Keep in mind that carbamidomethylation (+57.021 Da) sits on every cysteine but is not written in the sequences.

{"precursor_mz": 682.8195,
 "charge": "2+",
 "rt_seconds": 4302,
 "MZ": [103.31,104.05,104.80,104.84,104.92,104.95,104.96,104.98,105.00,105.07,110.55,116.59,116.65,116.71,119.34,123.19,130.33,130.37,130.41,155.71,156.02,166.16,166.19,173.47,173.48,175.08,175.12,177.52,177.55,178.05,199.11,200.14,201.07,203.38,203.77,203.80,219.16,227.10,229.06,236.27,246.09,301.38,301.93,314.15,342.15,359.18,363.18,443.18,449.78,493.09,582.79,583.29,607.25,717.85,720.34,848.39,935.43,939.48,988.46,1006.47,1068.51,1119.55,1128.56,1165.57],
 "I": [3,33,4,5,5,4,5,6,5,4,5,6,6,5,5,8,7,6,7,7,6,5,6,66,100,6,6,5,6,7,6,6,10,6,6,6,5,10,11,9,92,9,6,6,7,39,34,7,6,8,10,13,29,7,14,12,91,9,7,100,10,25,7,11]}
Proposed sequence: MNIASQIEDMGR
P(correct): 99%
PTMs: none | Precursor mass error: +1.5 ppm | Backbone bonds with an ion: 8 of 11 | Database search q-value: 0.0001 | Organism: Nitratidesulfovibrio vulgaris
Fragment annotation:
1006.47	y9+
246.09	b2+
935.43	y8+
359.18	b3+
363.18	y3+
104.05	imm. M
607.25	y5+
1119.55	y10+
720.34	y6+
848.39	y7+
229.06	b2-NH3+
988.46	y9-H2O+
342.15	b3-NH3+
175.12	y1+

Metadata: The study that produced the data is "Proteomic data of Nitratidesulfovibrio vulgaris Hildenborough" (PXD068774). organism=Nitratidesulfovibrio vulgaris str. Hildenborough. Sample details: strain: Hildenborough DSM 644; material: whole cell pellet; treatment: no sulfamethoxazole; dose: 0 µM; medium: hydrogen, acetate, sulfate; time: day 31, late stationary phase; extract: tryptic digest of crude extract. Cleavage enzyme: trypsin. Spectra were recorded on Orbitrap Fusion using HCD fragmentation.